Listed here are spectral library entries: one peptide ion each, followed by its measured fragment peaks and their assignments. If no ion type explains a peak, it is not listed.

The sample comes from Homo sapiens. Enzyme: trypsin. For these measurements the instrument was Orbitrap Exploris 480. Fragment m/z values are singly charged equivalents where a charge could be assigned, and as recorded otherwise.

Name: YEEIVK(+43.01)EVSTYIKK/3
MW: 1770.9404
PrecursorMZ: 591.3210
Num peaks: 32
201.125 12 int(EV-CO)
215.140 12 int(EI-CO)
229.120 10 int(EV)
243.135 13 int(EI)
259.091 8 int(EE)
265.120 85 a2
275.209 16 y2
293.115 56 b2
372.180 7 int(EEI)
388.295 6 y3
422.158 23 b3
507.247 7 a4
535.240 12 b4
551.358 8 y4
634.312 14 b5
652.410 12 y5
731.423 7 y12-H2O^2+
739.436 100 y6
788.389 8 b6-NH3
804.952 10 y13^2+
838.508 43 y7
917.434 7 b7-NH3
949.543 7 y8-H2O
967.550 57 y8
1121.626 31 y9-NH3
1138.651 25 y9
1220.694 26 y10-NH3
1237.723 28 y10
1333.781 10 y11-NH3
1350.804 14 y11
1462.825 34 y12-NH3
1591.863 15 y13-NH3
Conf.: highly likely